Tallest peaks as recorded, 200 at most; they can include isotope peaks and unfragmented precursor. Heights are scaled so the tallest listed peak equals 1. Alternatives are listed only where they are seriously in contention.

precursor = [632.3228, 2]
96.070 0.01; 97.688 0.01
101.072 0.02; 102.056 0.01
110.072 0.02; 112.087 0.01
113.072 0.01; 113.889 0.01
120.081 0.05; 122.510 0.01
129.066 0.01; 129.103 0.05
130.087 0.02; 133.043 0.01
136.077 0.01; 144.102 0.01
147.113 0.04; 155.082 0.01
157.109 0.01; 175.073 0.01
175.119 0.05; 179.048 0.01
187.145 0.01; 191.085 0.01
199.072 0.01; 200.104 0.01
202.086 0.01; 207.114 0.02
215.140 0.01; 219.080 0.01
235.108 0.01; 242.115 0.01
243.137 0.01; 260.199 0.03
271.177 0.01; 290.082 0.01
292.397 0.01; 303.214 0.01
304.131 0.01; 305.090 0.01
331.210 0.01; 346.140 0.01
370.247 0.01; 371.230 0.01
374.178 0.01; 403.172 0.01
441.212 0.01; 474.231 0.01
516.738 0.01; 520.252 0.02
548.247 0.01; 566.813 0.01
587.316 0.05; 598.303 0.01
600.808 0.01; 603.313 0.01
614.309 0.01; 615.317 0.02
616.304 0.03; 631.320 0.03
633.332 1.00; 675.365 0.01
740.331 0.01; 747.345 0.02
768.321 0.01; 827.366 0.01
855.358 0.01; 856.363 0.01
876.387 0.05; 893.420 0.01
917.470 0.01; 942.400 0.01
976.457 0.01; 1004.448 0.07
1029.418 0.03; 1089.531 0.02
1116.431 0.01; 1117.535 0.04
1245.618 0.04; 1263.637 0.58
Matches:
  RTSEIC[+57.0215]EQLK (0.99)
Monoisotopic mass: 1262.6289 Da
Backbone bonds with an ion: 6 of 9
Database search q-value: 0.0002
Protein match: Glycerol kinase (glpK, A0ABD0BJI0)
Position in protein: 108-117
Organism: Enterobacter cloacae
Stretches of unproven order: R1-E4
Labelled peaks:
1263.64	precursor
1004.45	b8
587.32	b5
876.39	b7
129.10	y1-H2O
147.11	y1
1117.54	b9
260.20	y2
1089.53	y9-H2O
130.09	y1-NH3
101.07	Q immonium
747.35	b6
474.23	b4
102.06	E immonium
133.04	C(cam) immonium
976.46	a8
371.23	y3-NH3
374.18	b6++
370.25	y3-H2O
112.09	R-NH3 immonium

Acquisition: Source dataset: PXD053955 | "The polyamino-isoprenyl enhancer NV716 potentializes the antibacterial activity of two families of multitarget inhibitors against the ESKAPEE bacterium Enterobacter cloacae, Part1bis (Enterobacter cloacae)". The analysed material came from Enterobacter cloacae. Experimental condition: strain: ATCC 23355; material: cell lysate; extract: streptavidin enrichment of click-labelled proteins. The digest was prepared with trypsin. Spectra from Q Exactive Plus. Fragments with a clear isotope pattern were recalculated as singly charged ions.